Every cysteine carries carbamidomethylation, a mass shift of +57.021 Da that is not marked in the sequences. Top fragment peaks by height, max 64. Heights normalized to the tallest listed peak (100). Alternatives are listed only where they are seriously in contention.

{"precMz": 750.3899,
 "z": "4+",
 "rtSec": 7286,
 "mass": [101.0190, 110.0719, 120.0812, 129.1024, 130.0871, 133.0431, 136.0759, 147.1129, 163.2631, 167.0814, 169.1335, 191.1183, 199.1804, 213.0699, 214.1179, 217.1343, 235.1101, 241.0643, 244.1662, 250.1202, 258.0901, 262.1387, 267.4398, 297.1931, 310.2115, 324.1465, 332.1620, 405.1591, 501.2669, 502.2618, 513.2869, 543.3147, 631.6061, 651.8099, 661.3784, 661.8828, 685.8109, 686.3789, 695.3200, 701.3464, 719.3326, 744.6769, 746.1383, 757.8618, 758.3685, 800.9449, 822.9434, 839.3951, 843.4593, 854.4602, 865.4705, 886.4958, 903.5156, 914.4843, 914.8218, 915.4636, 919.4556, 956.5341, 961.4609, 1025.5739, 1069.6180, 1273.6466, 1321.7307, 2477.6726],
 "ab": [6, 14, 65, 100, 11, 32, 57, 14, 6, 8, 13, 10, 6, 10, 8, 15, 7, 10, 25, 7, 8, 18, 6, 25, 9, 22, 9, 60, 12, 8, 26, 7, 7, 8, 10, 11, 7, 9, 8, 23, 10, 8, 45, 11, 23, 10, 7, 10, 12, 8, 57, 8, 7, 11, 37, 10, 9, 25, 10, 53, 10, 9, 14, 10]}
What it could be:
  CPFPLRPDNGFVNYPAKPVLYYKDK: highly likely, 90%
Mods: only the fixed ones; Chemical formula: C142H208N34O36S; Precursor error: +3.1 ppm; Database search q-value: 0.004; Observed mass: 2997.530 Da; Stretches of unproven order: C1-P2, P4-N13, P15-K17, P18-K23
Explained peaks: [(129.10, "y1-H2O+"), (120.08, "immonium F"), (405.16, "b3+"), (136.08, "immonium Y"), (865.47, "y22+++"), (1025.57, "y8+"), (133.04, "a1+"), (513.29, "y8++"), (297.19, "internal PAK"), (262.14, "y2+"), (147.11, "y1+"), (914.48, "y23+++"), (661.88, "y11++ isotope"), (130.09, "y1-NH3+"), (757.86, "b13++"), (839.40, "b14++"), (661.38, "y11++"), (310.21, "internal PVL"), (332.16, "internal YPA"), (258.09, "b2+"), (214.12, "internal VN")]

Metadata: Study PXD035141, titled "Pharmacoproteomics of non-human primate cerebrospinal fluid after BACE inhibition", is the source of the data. The sample was obtained from Macaca mulatta. The sample: material: cerebrospinal fluid. The proteins underwent trypsin digestion. Acquisition: HCD on Q Exactive.